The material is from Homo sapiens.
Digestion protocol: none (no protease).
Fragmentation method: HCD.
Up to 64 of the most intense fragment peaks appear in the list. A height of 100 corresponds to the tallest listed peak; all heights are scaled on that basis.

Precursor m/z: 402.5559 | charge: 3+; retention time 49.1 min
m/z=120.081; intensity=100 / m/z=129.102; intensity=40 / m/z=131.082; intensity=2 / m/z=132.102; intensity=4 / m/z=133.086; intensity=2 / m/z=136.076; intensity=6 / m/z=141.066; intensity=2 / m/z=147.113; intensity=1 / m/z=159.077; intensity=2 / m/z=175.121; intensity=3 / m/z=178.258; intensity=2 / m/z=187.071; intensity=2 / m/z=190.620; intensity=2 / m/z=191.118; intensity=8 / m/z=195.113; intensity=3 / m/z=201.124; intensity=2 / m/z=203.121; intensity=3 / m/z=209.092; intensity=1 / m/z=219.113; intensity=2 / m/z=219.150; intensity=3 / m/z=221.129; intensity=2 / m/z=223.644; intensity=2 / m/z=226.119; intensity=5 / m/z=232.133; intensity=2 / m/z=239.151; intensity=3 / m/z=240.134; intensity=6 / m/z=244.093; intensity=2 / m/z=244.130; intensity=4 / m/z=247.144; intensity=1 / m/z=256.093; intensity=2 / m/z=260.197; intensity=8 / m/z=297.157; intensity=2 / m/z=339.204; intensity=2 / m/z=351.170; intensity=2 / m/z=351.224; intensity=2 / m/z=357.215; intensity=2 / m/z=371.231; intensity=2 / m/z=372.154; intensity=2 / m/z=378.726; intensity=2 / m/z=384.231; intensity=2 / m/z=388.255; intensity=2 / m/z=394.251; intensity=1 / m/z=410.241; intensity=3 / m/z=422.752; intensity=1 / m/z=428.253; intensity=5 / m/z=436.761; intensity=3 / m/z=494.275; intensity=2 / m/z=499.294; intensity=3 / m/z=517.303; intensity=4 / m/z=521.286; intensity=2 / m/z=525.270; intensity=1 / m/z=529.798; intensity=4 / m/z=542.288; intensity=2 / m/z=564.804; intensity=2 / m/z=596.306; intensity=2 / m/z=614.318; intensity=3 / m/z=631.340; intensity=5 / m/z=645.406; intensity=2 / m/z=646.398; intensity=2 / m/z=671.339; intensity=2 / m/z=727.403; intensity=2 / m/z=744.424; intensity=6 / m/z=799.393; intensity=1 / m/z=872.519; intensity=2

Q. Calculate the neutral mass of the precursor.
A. M = (m/z − 1.00728) × 3 = 1204.646 Da.

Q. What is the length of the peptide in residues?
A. Residue count: 10.

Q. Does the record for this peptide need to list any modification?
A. No modification to report.

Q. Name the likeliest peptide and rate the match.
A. FADKLNEQKL (firm, 99%)

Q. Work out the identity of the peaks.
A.
132.102 → y(1)
260.197 → y(2)
388.255 → y(3)
517.303 → y(4)
631.340 → y(5)
744.424 → y(6)
872.519 → y(7)
436.761 → y(7)++
494.275 → y(8)++
529.798 → y(9)++
219.113 → b(2)
371.231 → y(3)-NH3
499.294 → y(4)-H2O
614.318 → y(5)-NH3
727.403 → y(6)-NH3
428.253 → y(7)-NH3++
521.286 → y(9)-NH3++
191.118 → a(2)
159.077 → internal AD-CO
187.071 → internal AD
244.093 → internal NE
244.130 → internal DK
357.215 → internal DKL
120.081 → Imm-F

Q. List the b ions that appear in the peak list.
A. b2.

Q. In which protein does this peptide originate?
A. ATP synthase peripheral stalk subunit b, mitochondrial (ATP5PB, P24539), residues 123 to 132.

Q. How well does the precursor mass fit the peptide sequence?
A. The mass error is +0.6 ppm, as the calculated m/z is 402.5557.